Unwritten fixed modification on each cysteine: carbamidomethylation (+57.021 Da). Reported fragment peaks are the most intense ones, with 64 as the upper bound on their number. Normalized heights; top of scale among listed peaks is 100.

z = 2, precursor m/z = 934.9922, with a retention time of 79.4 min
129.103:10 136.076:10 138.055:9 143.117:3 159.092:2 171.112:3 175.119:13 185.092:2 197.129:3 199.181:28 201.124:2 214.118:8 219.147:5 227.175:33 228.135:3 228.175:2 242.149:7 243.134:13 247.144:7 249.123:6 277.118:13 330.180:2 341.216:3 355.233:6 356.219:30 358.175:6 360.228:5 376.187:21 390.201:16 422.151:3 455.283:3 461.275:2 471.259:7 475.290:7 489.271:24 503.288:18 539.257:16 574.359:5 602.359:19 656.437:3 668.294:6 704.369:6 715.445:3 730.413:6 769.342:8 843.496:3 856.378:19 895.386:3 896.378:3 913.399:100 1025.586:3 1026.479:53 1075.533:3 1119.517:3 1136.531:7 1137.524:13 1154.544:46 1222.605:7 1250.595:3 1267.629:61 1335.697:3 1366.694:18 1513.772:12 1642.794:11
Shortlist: {"IIEFVLQIGSTESNYR": "high"}
Modifications: none | Calculated monoisotopic mass: 1867.9680 Da | Mass error: +1.0 ppm | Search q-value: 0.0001 | Protein: Reelin (DPMN_131701, A0A9D4FR46) | Protein's organism: Dreissena polymorpha | Residues the ladder does not order: S13-Y15
Fragment matches:
- imm. Y, 136.076
- int IG-CO, 143.117
- int IG, 171.112
- y1+, 175.119
- a2+, 199.181
- int FV-CO, 219.147
- b2+, 227.175
- int LQ, 242.149
- int IE, 243.134
- int FV, 247.144
- int EF-CO, 249.123
- int EF, 277.118
- int VLQ, 341.216
- int LQI, 355.233
- b3+, 356.219
- int EFV-H2O, 358.175
- int FVL, 360.228
- int EFV, 376.187
- int IEF, 390.201
- a4+, 475.290
- int IEFV, 489.271
- b4+, 503.288
- y4+, 539.257
- a5+, 574.359
- b5+, 602.359
- y5+, 668.294
- b6+, 715.445
- y6+, 769.342
- b7+, 843.496
- y7+, 856.378
- y8-H2O+, 895.386
- y8-NH3+, 896.378
- y8+, 913.399
- y9+, 1026.479
- y10-H2O+, 1136.531
- y10-NH3+, 1137.524
- y10+, 1154.544
- y11-NH3+, 1250.595
- y11+, 1267.629
- y12+, 1366.694
- y13+, 1513.772
- y14+, 1642.794
Likely interfering peptide: CFNILFDVIDTNKDR, charge 2, m/z 935.46; its peaks: b3+ 422.151, y9+ 1075.533, y10+ 1222.605, y11+ 1335.697

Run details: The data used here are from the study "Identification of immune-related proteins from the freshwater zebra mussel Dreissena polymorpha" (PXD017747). The material is from Dreissena polymorpha. Protein cleavage by trypsin. Instrument: Q Exactive HF.